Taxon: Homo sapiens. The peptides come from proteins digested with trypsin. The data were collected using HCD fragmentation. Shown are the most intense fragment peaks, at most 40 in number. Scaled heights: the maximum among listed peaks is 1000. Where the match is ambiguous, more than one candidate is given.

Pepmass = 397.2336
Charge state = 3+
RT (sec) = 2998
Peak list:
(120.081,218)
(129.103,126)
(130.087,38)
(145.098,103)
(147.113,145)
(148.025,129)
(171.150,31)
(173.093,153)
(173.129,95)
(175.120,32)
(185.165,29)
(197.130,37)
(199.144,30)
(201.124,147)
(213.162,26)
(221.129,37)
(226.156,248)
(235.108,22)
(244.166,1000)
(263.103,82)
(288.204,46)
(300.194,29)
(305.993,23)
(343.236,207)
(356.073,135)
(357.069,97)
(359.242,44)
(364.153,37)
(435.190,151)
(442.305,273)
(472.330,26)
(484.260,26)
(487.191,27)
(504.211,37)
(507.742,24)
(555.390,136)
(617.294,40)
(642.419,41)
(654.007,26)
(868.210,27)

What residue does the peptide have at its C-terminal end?
K, that is, lysine.

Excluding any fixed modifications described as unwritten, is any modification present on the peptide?
No modification to report.

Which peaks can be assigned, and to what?
120.081	immonium F
129.103	y1-H2O
130.087	y1-NH3
145.098	a2
147.113	y1
171.150	int(VV-CO)
173.093	b2
173.129	int(IS-CO)
185.165	int(LV-CO)
197.130	int(VP)
199.144	int(VV)
201.124	int(IS)
213.162	int(LV)
226.156	y2-H2O
235.108	int(FD-CO)
244.166	y2
263.103	int(FD)
300.194	int(SLV)
343.236	y3
364.153	int(TFD)
435.190	b4
442.305	y4
555.390	y5
617.294	b6-H2O
642.419	y6

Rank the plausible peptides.
ATFDISLVVPK
P(correct): 0.99

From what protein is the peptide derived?
Puromycin-sensitive aminopeptidase-like protein (NPEPPSL1, A6NEC2), residues 198 to 208 (other genes whose proteins hold it: 1).

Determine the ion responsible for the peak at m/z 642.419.
Assignment for m/z 642.419: y6, i.e. the last 6 residues (SLVVPK), charge 1+.

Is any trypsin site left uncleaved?
No missed cleavages.

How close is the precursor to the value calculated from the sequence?
The m/z should be 397.2324 in theory, so the error is +3.0 ppm.